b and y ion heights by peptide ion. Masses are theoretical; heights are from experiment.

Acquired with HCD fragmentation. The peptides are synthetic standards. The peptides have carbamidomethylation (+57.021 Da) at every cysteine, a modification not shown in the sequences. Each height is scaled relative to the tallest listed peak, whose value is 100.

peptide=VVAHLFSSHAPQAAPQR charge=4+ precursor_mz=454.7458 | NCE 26
175.119: 7 y1;
199.144: 5 b2;
200.619: 14 y3(2+);
303.178: 4 y2;
384.212: 24 y7(2+);
400.230: 100 y3;
407.240: 4 b4;
419.730: 3 y8(2+);
425.560: 12 b12(3+);
449.239: 4 b13(3+);
471.267: 12 y4;
488.260: 1 y9(2+);
489.761: 5 b9(2+);
516.267: 10 y14(3+);
520.324: 3 b5;
525.280: 12 b10(2+);
539.946: 21 y15(3+);
542.305: 14 y5;
572.969: 20 y16(3+);
573.806: 4 b11(2+);
575.292: 6 y11(2+);
637.836: 53 b12(2+);
648.826: 9 y12(2+);
667.393: 1 b6;
670.363: 3 y6;
673.354: 32 b13(2+);
705.368: 14 y13(2+);
708.873: 1 b14(2+);
767.416: 19 y7;
838.453: 3 y8;
841.457: 1 b8;
978.516: 1 b9;
1049.553: 8 b10

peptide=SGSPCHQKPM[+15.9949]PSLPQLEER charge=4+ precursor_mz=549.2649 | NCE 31
145.061: 11 b2;
175.119: 23 y1;
232.093: 8 b3;
273.648: 7 y4(2+);
304.162: 33 y2;
386.203: 37 y6(2+);
433.204: 57 y3;
437.525: 4 b12(3+);
546.288: 100 y4;
655.784: 17 b12(2+);
674.347: 21 y5;
712.326: 97 b13(2+);
754.294: 3 b7;
760.853: 5 b14(2+);
771.400: 22 y6;
824.882: 11 b15(2+);
1126.477: 3 b10

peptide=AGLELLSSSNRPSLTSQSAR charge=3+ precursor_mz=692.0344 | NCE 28
129.066: 1 b2;
175.119: 2 y1;
242.150: 10 b3;
371.193: 13 b4;
461.247: 1 y4;
473.751: 1 y9(2+);
484.277: 12 b5;
548.279: 1 y5;
551.802: 1 y10(2+);
564.804: 1 b11(2+);
597.361: 5 b6;
608.823: 3 y11(2+);
613.330: 1 b12(2+);
649.326: 2 y6;
652.339: 10 y12(2+);
684.393: 1 b7;
695.855: 29 y13(2+);
739.371: 100 y14(2+);
795.913: 72 y15(2+);
852.455: 46 y16(2+);
916.977: 23 y17(2+);
946.495: 3 y9;
973.519: 1 y18(2+);
1002.029: 1 y19(2+)

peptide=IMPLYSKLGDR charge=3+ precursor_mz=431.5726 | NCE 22
175.119: 1 y1;
230.629: 1 y4(2+);
245.132: 7 b2;
290.146: 1 y2;
294.677: 1 y5(2+);
338.193: 1 y6(2+);
342.185: 1 b3;
347.167: 1 y3;
419.725: 3 y7(2+);
460.251: 2 y4;
476.267: 3 y8(2+);
524.793: 100 y9(2+);
588.346: 1 y5;
590.313: 10 y10(2+);
618.332: 1 b5;
675.378: 2 y6;
838.442: 4 y7;
951.526: 1 y8

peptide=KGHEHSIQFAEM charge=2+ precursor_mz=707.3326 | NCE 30
150.058: 23 y1;
186.124: 3 b2;
279.101: 15 y2;
323.183: 7 b3;
338.662: 6 b6(2+);
350.138: 7 y3;
395.204: 9 b7(2+);
452.225: 11 b4;
459.233: 100 b8(2+);
497.206: 6 y4;
532.767: 91 b9(2+);
568.286: 98 b10(2+);
589.284: 18 b5;
625.265: 4 y5;
632.807: 55 b11(2+);
676.316: 13 b6;
789.400: 35 b7;
917.459: 44 b8;
962.440: 4 y8;
1064.527: 19 b9;
1135.564: 25 b10;
1264.607: 4 b11

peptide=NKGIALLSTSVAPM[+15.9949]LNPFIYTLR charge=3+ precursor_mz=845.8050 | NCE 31
175.119: 25 y1;
288.203: 4 y2;
389.251: 9 y3;
399.248: 5 b8(2+);
413.251: 8 b4;
455.263: 12 y7(2+);
484.288: 23 b5;
552.314: 23 y4;
597.372: 16 b6;
665.398: 16 y5;
690.871: 62 y11(2+);
710.456: 25 b7;
726.389: 8 y12(2+);
797.488: 7 b8;
909.519: 100 y7;
985.568: 17 b10;
1023.562: 33 y8;
1084.636: 10 b11;
1136.646: 24 y9;
1155.673: 34 b12;
1380.734: 39 y11;
1451.771: 9 y12

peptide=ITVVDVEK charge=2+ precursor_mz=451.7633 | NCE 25
147.113: 10 y1;
215.139: 1 b2;
276.155: 10 y2;
314.207: 1 b3;
375.224: 12 y3;
395.221: 1 y7(2+);
528.303: 3 b5;
756.414: 1 b7;
789.435: 100 y7

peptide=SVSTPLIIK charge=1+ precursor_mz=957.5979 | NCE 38
147.113: 54 y1;
187.108: 100 b2;
260.197: 56 y2;
274.140: 26 b3;
373.281: 44 y3;
583.418: 75 y5

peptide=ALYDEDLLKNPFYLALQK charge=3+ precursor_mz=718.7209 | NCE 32
147.113: 20 y1;
185.128: 98 b2;
275.171: 38 y2;
348.192: 17 b3;
388.255: 38 y3;
459.293: 55 y4;
490.284: 27 y8(2+);
572.377: 52 y5;
611.353: 17 y10(2+);
667.895: 5 y11(2+);
724.437: 5 y12(2+);
735.440: 79 y6;
781.951: 6 y13(2+);
820.372: 13 b7;
846.472: 20 y14(2+);
882.508: 24 y7;
903.985: 44 y15(2+);
933.456: 5 b8;
979.561: 100 y8;
985.517: 97 y16(2+);
1093.604: 58 y9;
1175.594: 20 b10;
1221.699: 37 y10

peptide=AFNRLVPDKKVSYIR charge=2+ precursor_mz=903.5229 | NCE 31
175.119: 30 y1;
219.113: 2 b2;
288.203: 3 y2;
489.257: 18 b4;
538.298: 4 y4;
602.341: 7 b5;
634.877: 4 b11(2+);
637.367: 2 y5;
701.409: 24 b6;
737.449: 8 y12(2+);
759.925: 7 b13(2+);
794.470: 7 y13(2+);
816.467: 12 b14(2+);
893.557: 100 y7;
913.489: 95 b8;
1008.584: 4 y8;
1041.584: 4 b9;
1105.636: 45 y9;
1169.679: 4 b10;
1204.705: 12 y10;
1317.789: 14 y11;
1631.927: 7 b14